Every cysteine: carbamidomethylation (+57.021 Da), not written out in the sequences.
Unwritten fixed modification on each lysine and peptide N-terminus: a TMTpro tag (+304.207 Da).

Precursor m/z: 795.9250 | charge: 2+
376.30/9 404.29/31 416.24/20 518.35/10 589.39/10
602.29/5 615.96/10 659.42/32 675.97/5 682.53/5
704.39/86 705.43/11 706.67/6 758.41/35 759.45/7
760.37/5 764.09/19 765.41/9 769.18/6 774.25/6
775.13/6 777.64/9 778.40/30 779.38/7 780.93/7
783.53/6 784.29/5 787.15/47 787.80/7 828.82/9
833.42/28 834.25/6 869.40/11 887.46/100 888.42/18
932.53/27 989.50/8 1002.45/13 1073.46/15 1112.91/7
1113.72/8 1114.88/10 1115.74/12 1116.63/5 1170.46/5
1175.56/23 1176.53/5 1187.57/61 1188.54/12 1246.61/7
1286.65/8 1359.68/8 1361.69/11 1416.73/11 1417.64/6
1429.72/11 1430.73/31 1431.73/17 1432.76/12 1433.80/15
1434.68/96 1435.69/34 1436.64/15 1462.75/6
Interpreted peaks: {"y4": 416.24, "y9": 887.46, "y10": 1002.45, "y11": 1073.46, "y12": 1187.57, "b1": 404.29, "b2": 518.35, "b3": 589.39, "b4": 704.39, "b9": 1175.56, "b10": 1246.61, "b11": 1359.68, "b12": 1416.73, "y9-H2O": 869.40, "y12-NH3": 1170.46, "a1": 376.30, "p-H2O(2+)": 787.15, "b4 M+1": 705.43, "y9 M+1": 888.42, "b9 M+1": 1176.53, "y12 M+1": 1188.54, "b12 M+1": 1417.64}
Ranked matches:
1. VNADN[Deamidated]VGAEALGR: 75%
Observed mass: 1589.835 Da

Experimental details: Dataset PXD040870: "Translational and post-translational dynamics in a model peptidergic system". Species: Rattus norvegicus. The sample: strain: Sprague Dawley; material: supraoptic nucleus (neuronal cell bodies); group: treatments mixed within TMT plex: control and 48 h water deprivation; fraction: 13. Digestion enzyme: trypsin. Instrument: Orbitrap Fusion Lumos, CID. Fragments were measured at unit resolution, so match them within 0.5 m/z.